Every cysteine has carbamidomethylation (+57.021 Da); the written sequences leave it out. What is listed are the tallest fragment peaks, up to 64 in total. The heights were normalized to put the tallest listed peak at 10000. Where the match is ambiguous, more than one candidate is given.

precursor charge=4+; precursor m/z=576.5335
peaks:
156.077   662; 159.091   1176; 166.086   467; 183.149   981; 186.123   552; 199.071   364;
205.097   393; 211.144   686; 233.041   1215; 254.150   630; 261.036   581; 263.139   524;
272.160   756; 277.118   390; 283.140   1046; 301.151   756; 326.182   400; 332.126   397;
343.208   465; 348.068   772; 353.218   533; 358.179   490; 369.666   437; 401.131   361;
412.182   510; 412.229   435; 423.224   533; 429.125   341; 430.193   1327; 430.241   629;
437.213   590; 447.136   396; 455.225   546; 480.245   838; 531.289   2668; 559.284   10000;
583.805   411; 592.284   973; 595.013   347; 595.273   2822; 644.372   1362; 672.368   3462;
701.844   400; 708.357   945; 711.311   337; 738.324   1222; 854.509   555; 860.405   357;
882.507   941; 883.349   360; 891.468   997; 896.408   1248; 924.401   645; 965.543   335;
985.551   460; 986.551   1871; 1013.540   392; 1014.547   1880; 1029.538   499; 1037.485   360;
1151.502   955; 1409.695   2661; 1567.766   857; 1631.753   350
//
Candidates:
1. RSVSELPIM[Oxidation]HQDWLN[Deamidated]GKEF (0.99)
Share of listed intensity explained: 63%; Bond coverage: 13 of 18; Precursor neutral mass: 2302.105 Da
Fragment matches: y1 (166.086) | y3 (423.224) | y4 (480.245) | y5 (595.273) | y6 (708.357) | y11(2+) (711.311) | y13 (1631.753) | b3 (343.208) | b4 (430.241) | b5 (559.284) | b6 (672.368) | b8 (882.507) | b9 (1029.538) | b10(2+) (583.805) | b12 (1409.695) | y2-H2O (277.118) | b3-NH3 (326.182) | b4-H2O (412.229) | b9-CH4SO (965.543) | a5 (531.289) | a6 (644.372) | a8 (854.509) | int(LP-CO) (183.149) | int(GK) (186.123) | int(LP) (211.144) | int(N[Deamidated]GK) (301.151) | int(PIM[Oxidation]) (358.179) | int(N[Deamidated]GKE) (430.193) | int(PIM[Oxidation]HQD) (738.324) | Imm-W (159.091)

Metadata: The specimen is from Caenorhabditis elegans. enzyme=chymotrypsin.